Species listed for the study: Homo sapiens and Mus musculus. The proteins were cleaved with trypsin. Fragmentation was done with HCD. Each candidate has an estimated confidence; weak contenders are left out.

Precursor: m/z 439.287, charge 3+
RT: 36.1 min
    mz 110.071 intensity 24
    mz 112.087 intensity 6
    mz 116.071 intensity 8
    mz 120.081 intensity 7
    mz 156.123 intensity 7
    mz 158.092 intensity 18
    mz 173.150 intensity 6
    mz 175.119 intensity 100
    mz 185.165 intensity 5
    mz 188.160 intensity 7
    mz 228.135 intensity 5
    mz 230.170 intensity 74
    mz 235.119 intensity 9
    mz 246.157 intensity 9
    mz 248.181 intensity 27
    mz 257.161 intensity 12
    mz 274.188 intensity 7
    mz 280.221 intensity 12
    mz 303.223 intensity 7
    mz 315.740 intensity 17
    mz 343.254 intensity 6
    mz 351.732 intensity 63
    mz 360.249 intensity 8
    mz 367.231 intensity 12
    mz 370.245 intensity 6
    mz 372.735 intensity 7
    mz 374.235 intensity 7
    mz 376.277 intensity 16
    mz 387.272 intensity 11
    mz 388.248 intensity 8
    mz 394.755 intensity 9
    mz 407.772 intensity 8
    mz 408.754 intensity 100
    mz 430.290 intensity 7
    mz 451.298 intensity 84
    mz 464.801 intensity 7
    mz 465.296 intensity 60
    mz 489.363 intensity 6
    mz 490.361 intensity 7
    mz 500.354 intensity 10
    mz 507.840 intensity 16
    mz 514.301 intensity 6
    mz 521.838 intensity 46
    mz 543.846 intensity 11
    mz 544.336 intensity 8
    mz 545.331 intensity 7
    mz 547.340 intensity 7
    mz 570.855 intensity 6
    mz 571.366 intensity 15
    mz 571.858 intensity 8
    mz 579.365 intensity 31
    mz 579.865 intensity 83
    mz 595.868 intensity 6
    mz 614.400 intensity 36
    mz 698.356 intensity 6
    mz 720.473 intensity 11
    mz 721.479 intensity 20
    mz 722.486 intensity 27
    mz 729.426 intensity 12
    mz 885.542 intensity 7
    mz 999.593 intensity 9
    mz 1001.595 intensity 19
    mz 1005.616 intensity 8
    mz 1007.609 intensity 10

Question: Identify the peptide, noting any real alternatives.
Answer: (+229.16)-K(+229.16)DNILVR
Estimated probability: 99%

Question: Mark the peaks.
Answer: 112.09 = imm. R-NH3; 158.09 = y1-NH3; 175.12 = y1; 228.14 = internal NI; 230.17 = whole tag; 257.16 = y2-NH3; 274.19 = y2; 351.73 = b2^2+; 370.25 = y3-NH3; 387.27 = y3; 408.75 = b3^2+; 465.30 = b4^2+; 500.35 = y4; 521.84 = b5^2+; 614.40 = y5; 729.43 = y6

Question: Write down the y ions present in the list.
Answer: y1, y2, y3, y4, y5 and y6.

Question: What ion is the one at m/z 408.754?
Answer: m/z 408.754 is identified as b3^2+, representing the first 3 residues (KDN), charge 2+.

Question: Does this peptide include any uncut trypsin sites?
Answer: 1, located after K1.